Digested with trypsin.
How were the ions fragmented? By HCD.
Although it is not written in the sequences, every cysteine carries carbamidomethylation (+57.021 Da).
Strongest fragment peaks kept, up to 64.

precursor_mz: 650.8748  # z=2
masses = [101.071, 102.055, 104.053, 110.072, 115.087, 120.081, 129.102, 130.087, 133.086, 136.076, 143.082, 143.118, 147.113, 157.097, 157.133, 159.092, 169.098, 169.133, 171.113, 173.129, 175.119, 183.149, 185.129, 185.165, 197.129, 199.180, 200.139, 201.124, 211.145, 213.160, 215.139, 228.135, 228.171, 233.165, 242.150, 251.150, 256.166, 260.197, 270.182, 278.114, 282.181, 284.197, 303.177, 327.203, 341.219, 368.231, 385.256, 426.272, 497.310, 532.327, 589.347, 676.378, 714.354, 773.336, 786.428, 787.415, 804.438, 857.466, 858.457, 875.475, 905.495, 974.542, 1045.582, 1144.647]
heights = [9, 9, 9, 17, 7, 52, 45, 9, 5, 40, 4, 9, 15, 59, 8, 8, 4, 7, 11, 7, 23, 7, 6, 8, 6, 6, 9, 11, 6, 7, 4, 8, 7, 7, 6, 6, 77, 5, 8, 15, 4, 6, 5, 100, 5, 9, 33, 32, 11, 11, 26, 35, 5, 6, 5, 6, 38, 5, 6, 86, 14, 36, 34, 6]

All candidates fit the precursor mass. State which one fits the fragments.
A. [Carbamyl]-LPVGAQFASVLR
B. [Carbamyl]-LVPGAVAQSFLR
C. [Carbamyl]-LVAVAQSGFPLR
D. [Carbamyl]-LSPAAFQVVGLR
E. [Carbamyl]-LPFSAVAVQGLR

C
Matched b and y ions per candidate: 3 for A, 5 for B, 15 for C, 4 for D and 3 for E.

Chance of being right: 99%
Peak assignments: 175.12: y1 | 385.26: y3 | 532.33: y4 | 589.35: y5 | 676.38: y6 | 804.44: y7 | 875.48: y8 | 974.54: y9 | 1045.58: y10 | 1144.65: y11 | 157.10: b1 | 256.17: b2 | 327.20: b3 | 426.27: b4 | 497.31: b5 | 368.23: y3-NH3 | 786.43: y7-H2O | 787.42: y7-NH3 | 857.47: y8-H2O | 129.10: a1 | 228.17: a2 | 143.12: VA-CO internal | 171.11: VA internal | 183.15: PL-CO internal | 211.15: PL internal | 242.15: AVA internal | 270.18: VAV internal | 341.22: VAVA internal | 101.07: imm. Q | 120.08: imm. F